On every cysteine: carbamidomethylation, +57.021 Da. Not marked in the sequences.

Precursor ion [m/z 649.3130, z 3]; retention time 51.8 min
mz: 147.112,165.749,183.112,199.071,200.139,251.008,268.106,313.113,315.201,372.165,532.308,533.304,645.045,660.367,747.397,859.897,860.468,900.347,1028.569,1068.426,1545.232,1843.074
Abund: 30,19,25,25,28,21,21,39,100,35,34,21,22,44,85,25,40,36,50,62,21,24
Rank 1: ESNESFHSPALSQANTVK [0.90]
Elemental formula: C82H128N24O31
Calculated mass: 1944.9177 Da
Mass error: -0.3 ppm
Backbone bonds with an ion: 5 of 17
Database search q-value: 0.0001
Source protein: Catalase (BATR1942_17545, A0ABM5M350)
Protein's organism: Bacillus atrophaeus
Precursor neutral mass: 1944.917 Da
Ion assignments: 147.112 y1 | 532.308 y5 | 660.367 y6 | 747.397 y7 | 1028.569 y10 | 199.071 b2-H2O | 313.113 b3-H2O | 900.347 b8-H2O | 1068.426 b10-H2O | 372.165 SFH internal

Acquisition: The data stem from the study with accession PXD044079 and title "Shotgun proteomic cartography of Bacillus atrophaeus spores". The sample was obtained from Bacillus atrophaeus ATCC 9372. The protease used was trypsin. MS instrument: Q Exactive HF.